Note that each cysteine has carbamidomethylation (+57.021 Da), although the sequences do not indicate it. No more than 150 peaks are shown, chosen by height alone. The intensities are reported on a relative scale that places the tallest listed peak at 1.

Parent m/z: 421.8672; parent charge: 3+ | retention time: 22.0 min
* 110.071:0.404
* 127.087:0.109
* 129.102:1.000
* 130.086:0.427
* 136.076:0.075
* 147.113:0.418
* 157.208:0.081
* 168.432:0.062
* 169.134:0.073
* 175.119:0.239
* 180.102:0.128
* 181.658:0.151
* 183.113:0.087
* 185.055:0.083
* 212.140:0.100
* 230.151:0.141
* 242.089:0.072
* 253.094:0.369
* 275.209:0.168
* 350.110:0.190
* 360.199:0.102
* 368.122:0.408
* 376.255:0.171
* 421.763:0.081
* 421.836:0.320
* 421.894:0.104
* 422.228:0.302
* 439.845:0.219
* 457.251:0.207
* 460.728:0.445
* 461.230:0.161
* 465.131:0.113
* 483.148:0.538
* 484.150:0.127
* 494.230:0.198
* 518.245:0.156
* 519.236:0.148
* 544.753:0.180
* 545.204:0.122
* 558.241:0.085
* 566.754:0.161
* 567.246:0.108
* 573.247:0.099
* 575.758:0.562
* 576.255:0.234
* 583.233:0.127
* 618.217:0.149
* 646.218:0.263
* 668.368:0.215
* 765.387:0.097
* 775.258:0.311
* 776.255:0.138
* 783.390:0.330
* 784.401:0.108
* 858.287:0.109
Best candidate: IDDHDYETKK - secure, 99%
PTMs: none
Chemical formula: C54H82N14O21
Monoisotopic mass: 1262.5779 Da
Bonds covered: 8 of 9
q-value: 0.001
Protein: Translation initiation factor IF-3 (infC, P9WKJ9)
Protein's organism: Mycobacterium tuberculosis
Observed mass: 1262.580 Da
Assigned peaks: 147.113 y1, 275.209 y2, 376.255 y3, 668.368 y5, 783.390 y6, 460.728 y7(2+), 518.245 y8(2+), 575.758 y9(2+), 129.102 y1-18, 130.086 y1-17, 765.387 y6-18, 566.754 y9-18(2+), 567.246 y9-17(2+), 368.122 internal DDH, 483.148 internal DDHD, 545.204 internal HDYE, 110.071 immonium H, 136.076 immonium Y, 461.230 y7(2+) 13C, 484.150 internal DDHD 13C, 576.255 y9(2+) 13C

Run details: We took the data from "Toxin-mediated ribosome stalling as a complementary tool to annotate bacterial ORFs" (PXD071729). The sample material stems from Mycobacterium tuberculosis H37Rv. Peptides were generated by digestion with trypsin. Acquisition was done on Orbitrap Eclipse.